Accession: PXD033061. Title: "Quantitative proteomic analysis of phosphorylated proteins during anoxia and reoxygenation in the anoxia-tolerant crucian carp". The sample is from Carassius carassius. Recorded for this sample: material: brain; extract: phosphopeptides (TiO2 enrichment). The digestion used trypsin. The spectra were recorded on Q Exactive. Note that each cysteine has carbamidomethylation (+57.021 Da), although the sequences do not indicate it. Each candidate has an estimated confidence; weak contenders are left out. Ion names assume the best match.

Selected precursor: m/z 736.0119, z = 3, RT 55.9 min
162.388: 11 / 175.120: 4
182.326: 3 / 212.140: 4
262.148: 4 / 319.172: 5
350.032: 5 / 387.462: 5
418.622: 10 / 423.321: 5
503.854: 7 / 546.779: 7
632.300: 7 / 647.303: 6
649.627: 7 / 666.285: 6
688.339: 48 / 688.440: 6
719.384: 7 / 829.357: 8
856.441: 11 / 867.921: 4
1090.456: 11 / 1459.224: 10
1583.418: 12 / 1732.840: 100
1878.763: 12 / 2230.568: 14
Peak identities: [(175.12, "y1"), (262.15, "y2"), (719.38, "y6"), (856.44, "y7"), (1732.84, "y14")]
Proposed sequence: GNSNTPLNDNHWHNVMISR - 90%
Monoisotopic mass: 2205.0134 Da | Mass error: +0.2 ppm | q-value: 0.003 | Measured neutral mass: 2205.014 Da